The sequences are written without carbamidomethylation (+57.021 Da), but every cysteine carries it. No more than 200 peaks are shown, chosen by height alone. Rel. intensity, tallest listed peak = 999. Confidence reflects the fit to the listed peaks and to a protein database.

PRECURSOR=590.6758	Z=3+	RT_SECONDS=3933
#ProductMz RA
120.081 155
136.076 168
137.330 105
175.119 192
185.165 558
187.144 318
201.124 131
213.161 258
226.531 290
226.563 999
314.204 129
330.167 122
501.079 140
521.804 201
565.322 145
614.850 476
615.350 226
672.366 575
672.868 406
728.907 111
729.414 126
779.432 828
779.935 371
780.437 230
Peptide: LVTIDVSPTIAESIRR
ID confidence: favoured, 65%
Other candidates: IVTIDVSPTIAESIRR (outside chance, 25%)
I/L variants: identical fragment masses.
Ion assignments, taking the likeliest candidate:
| m/z | ion |
|---|---|
| 175.119 | y1 |
| 521.804 | y9(2+) |
| 565.322 | y10(2+) |
| 614.850 | y11(2+) |
| 672.366 | y12(2+) |
| 728.907 | y13(2+) |
| 779.432 | y14(2+) |
| 213.161 | b2 |
| 314.204 | b3 |
| 185.165 | a2 |
| 201.124 | VT internal |
| 330.167 | TID internal |
| 615.350 | y11(2+) M+1 |
| 672.868 | y12(2+) M+1 |
| 729.414 | y13(2+) M+1 |
| 779.935 | y14(2+) M+1 |
| 780.437 | y14(2+) M+2 |

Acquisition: Sample: Fomitopsis pinicola. Protease: trypsin. Run on Orbitrap Exploris 480.